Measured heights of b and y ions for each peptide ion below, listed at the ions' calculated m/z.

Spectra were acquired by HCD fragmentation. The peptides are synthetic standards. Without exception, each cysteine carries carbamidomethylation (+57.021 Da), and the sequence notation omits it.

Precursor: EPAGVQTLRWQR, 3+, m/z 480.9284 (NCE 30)
175.12:8 = y1
323.18:2 = y4++
379.72:3 = y5++
430.25:14 = y6++
476.76:3 = b9++
489.26:2 = y3
494.28:63 = y7++
543.81:23 = y8++
572.32:78 = y9++
607.84:100 = y10++
656.37:2 = y11++

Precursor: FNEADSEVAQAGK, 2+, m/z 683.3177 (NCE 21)
147.11:5 = y1
204.13:28 = y2
262.12:98 = b2
275.17:43 = y3
391.16:63 = b3
403.23:24 = y4
462.20:34 = b4
474.27:46 = y5
552.76:10 = y11++
573.34:32 = y6
577.23:28 = b5
609.78:20 = y12++
664.26:5 = b6
702.38:23 = y7
789.41:58 = y8
793.30:9 = b7
892.37:12 = b8
904.44:100 = y9
963.41:9 = b9
975.47:89 = y10
1091.46:15 = b10
1104.52:87 = y11
1162.50:14 = b11
1218.56:5 = y12
1219.52:6 = b12

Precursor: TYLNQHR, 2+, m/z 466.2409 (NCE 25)
175.12:16 = y1
265.12:47 = b2
312.18:10 = y2
334.19:42 = y5++
378.20:4 = b3
415.72:36 = y6++
440.24:12 = y3
554.28:52 = y4
667.36:100 = y5
830.43:4 = y6

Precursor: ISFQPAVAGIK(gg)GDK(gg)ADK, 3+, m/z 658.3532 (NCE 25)
147.11:4 = y1
201.12:9 = b2
262.14:1 = y2
348.19:1 = b3
476.25:6 = b4
495.25:4 = y7++
575.31:3 = y4
580.31:4 = y9++
615.83:5 = y10++
665.36:3 = y11++
700.88:3 = y12++
747.36:10 = y6
749.40:100 = y13++
813.43:8 = y14++
814.45:2 = b8
886.97:16 = y15++
930.48:23 = y16++
989.50:6 = y7
1159.61:6 = y9
1230.64:6 = y10
1497.80:3 = y13

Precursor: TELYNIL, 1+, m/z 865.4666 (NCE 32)
231.10:100 = b2
245.19:8 = y2
344.18:96 = b3
507.24:13 = b4
621.29:19 = b5
734.37:31 = b6